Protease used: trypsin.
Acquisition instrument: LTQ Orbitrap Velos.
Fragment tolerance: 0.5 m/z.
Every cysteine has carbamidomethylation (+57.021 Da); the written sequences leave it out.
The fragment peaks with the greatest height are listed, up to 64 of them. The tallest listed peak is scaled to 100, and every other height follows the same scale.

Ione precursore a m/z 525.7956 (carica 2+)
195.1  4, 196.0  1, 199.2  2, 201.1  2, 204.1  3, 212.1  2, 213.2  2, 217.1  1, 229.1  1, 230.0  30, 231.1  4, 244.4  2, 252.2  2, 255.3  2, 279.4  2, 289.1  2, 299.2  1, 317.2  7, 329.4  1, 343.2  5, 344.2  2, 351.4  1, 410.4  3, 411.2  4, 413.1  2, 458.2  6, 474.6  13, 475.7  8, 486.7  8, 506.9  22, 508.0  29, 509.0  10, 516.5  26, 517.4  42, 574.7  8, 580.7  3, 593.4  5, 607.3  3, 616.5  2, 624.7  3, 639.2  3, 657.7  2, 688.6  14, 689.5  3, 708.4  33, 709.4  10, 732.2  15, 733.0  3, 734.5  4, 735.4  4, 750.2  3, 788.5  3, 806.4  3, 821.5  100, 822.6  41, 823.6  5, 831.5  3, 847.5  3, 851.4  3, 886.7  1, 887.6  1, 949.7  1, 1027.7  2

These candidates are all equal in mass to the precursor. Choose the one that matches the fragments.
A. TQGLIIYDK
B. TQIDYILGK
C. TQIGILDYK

TQIDYILGK (B).

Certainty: 99%
What each peak is: 821.5 = y7, 822.6 = y7 M+1, 708.4 = y6, 230.0 = b2, 516.5 = prec-H2O 2+, 709.4 = y6 M+1, 317.2 = y3, 458.2 = b4, 593.4 = y5, 343.2 = b3, 734.5 = b6, 411.2 = y7 2+, 204.1 = y2, 847.5 = b7, 212.1 = b2-H2O